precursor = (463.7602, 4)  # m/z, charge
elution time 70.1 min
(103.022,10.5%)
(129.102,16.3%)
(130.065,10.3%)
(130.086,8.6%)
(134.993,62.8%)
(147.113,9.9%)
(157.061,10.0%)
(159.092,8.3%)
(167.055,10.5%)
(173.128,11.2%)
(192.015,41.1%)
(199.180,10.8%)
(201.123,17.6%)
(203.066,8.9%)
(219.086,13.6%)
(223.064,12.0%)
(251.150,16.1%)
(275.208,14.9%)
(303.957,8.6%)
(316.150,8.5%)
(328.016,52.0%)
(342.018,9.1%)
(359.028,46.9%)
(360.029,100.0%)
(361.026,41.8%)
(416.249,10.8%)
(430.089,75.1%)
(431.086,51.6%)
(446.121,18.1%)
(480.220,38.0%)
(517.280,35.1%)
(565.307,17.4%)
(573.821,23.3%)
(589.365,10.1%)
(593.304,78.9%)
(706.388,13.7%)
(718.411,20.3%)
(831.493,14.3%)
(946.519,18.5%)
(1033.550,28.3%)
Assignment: LHDNLIISDLENTVKK, 0.99
Mods: none | Precursor error: +0.8 ppm | Share of listed intensity explained: 38% | Bonds covered: 11 of 15 | Species: Mus musculus | Neutral mass: 1851.012 Da | Order taken from the database: L1-H2, D3-N4, N12-V14
Fragment ions: 129.10 -> y1-H2O | 130.09 -> y1-NH3 | 147.11 -> y1 | 251.15 -> b2 | 275.21 -> y2 | 316.15 -> internal ISD | 416.25 -> y7++ | 480.22 -> b4 | 517.28 -> y9++ | 565.31 -> y10-NH3++ | 573.82 -> y10++ | 589.37 -> y5 | 593.30 -> b5 | 706.39 -> b6 | 718.41 -> y6 | 831.49 -> y7 | 946.52 -> y8 | 1033.55 -> y9

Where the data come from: Sample organism: Mus musculus. Sample details: strain: mHippoE-2; material: hippocampal cell line lysate; extract: RNA pulldown, streptavidin-agarose, biotin elution. Proteolysis: trypsin. Instrument for these spectra: Q Exactive HF.